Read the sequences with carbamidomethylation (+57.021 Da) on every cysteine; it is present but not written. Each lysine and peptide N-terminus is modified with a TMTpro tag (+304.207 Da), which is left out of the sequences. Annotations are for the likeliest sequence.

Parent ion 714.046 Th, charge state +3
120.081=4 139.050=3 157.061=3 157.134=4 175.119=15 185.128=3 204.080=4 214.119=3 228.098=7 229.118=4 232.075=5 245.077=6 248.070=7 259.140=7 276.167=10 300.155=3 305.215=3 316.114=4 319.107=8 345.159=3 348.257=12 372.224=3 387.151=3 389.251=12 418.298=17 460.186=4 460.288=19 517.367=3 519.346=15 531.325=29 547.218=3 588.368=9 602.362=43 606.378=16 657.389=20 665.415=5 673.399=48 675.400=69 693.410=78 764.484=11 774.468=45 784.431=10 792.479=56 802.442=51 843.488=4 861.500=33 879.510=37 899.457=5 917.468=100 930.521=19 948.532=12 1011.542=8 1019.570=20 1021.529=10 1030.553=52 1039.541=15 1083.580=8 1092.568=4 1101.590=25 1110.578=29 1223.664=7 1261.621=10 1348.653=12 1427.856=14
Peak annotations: 175.119 -> y1 +R, 276.167 -> y2 +T, 389.251 -> y3 +L, 460.288 -> y4 +A, 531.325 -> y5 +A, 602.362 -> y6 +A, 673.399 -> y7 +A, 802.442 -> y8 +E, 917.468 -> y9 +D, 1030.553 -> y10 +L, 1101.590 -> y11 +A, 1261.621 -> y12 +C, 1348.653 -> y13 +S, 418.298 -> b1 +L, 519.346 -> b2 +T, 606.378 -> b3 +S, 693.410 -> b4 +S, 792.479 -> b5 +V, 879.510 -> b6 +S, 1039.541 -> b7 +C, 1110.578 -> b8 +A, 1223.664 -> b9 +L, 259.140 -> y2-NH3, 372.224 -> y3-NH3, 784.431 -> y8-H2O, 899.457 -> y9-H2O, 1083.580 -> y11-H2O, 588.368 -> b3-H2O, 675.400 -> b4-H2O, 774.468 -> b5-H2O, 861.500 -> b6-H2O, 1021.529 -> b7-H2O, 1092.568 -> b8-H2O, 665.415 -> a4, 764.484 -> a5, 1011.542 -> a7, 157.134 -> int AL-CO, 185.128 -> int AL, 204.080 -> int CA-CO, 214.119 -> int AAA, 229.118 -> int LD, 232.075 -> int CA, 245.077 -> int DE, 248.070 -> int SC, 300.155 -> int ALD, 316.114 -> int DEA, 319.107 -> int SCA, 345.159 -> int CAL, 387.151 -> int DEAA, 460.186 -> int CALD, 305.215 -> tag ion
Shortlist: {"LTSSVSCALDEAAAALTR": "99%"}
Elemental formula: C83[13C]7H155N23[15N]2O32S | Explained intensity: 89% | Order not fixed by the main ion series: none

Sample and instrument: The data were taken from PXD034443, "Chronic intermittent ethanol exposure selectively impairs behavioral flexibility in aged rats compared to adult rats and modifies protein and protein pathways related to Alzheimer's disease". Source species: Rattus norvegicus. Sample details: material: hippocampus; time: aged (70 weeks old at start); tmt mix: ethanol gavage and water gavage rats; fraction: 7. The peptides result from digestion with trypsin. Spectrometer: Q Exactive HF.